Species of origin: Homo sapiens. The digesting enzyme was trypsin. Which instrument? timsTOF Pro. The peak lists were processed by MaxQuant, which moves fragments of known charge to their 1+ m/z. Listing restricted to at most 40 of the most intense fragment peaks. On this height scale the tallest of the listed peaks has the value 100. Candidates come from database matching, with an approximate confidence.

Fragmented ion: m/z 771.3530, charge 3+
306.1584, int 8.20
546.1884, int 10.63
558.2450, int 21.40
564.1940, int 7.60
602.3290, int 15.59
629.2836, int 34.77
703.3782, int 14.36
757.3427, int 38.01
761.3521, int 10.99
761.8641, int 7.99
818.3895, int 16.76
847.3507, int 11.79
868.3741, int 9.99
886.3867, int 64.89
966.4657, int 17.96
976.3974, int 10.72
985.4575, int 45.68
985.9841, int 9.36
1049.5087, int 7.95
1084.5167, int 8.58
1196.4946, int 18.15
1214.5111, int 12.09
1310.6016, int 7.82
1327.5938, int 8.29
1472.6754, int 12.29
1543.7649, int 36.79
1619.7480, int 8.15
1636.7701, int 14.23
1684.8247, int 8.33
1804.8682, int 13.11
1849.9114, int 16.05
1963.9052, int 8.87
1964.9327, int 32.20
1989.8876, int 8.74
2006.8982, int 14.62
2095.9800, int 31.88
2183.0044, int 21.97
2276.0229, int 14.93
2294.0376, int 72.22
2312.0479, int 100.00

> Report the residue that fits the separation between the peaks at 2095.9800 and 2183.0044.
The interval measures 87.0244 and matches serine (S), residue mass 87.0320.

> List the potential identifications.
ESMDTINHASQLVEQAHDMR (confidence 99%)

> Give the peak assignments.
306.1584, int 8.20 [y2]
546.1884, int 10.63 [b5-H2O]
558.2450, int 21.40 [y4]
564.1940, int 7.60 [b5]
602.3290, int 15.59 [?]
629.2836, int 34.77 [y5]
703.3782, int 14.36 [?]
757.3427, int 38.01 [y6]
761.3521, int 10.99 [?]
761.8641, int 7.99 [?]
818.3895, int 16.76 [y14^2]
847.3507, int 11.79 [?]
868.3741, int 9.99 [y7-H2O]
886.3867, int 64.89 [y7]
966.4657, int 17.96 [?]
976.3974, int 10.72 [?]
985.4575, int 45.68 [y8]
985.9841, int 9.36 [?]
1049.5087, int 7.95 [?]
1084.5167, int 8.58 [?]
1196.4946, int 18.15 [b11-H2O]
1214.5111, int 12.09 [b11]
1310.6016, int 7.82 [?]
1327.5938, int 8.29 [b12]
1472.6754, int 12.29 [?]
1543.7649, int 36.79 [?]
1619.7480, int 8.15 [?]
1636.7701, int 14.23 [?]
1684.8247, int 8.33 [?]
1804.8682, int 13.11 [?]
1849.9114, int 16.05 [y16]
1963.9052, int 8.87 [?]
1964.9327, int 32.20 [y17]
1989.8876, int 8.74 [b18-NH3]
2006.8982, int 14.62 [b18]
2095.9800, int 31.88 [y18]
2183.0044, int 21.97 [y19]
2276.0229, int 14.93 [?]
2294.0376, int 72.22 [?]
2312.0479, int 100.00 [p]

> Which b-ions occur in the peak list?
b5, b11, b12 and b18.

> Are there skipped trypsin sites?
No, none.